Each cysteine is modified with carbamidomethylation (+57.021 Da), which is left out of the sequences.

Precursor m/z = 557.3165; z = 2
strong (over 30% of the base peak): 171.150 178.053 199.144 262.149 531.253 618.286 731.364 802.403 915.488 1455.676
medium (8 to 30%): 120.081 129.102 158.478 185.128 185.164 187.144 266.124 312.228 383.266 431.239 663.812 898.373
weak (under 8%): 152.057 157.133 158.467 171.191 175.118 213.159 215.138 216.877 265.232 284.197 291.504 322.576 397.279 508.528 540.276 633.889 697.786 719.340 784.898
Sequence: VVIAISPGDSR
Confidence: high
Also possible: none
Modified residues: none | Monoisotopic mass: 1112.6190 Da | Explained intensity: 71% | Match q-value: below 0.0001 | Species: Escherichia coli
Labelled peaks:
* 175.118 = y_1
* 262.149 = y_2
* 531.253 = y_5
* 618.286 = y_6
* 731.364 = y_7
* 802.403 = y_8
* 915.488 = y_9
* 199.144 = b_2
* 312.228 = b_3
* 383.266 = b_4
* 171.150 = a_2
* 157.133 = int IA-CO
* 185.128 = int IA
* 185.164 = int VI-CO
* 213.159 = int VI
* 284.197 = int VIA
* 397.279 = int VIAI

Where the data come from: Organism(s): Escherichia coli. The sample: strain: chi1488 (minicell-producing); material: minicells (cell poles); extract: anti-GFP pull-down of MS2-GFP-bound RNA, on-bead tryptic digest. Enzymatic digestion was performed using trypsin. The peptides were measured on Q Exactive Plus. Multiply charged fragments may be listed at their singly charged m/z, since the data were charge-deconvoluted.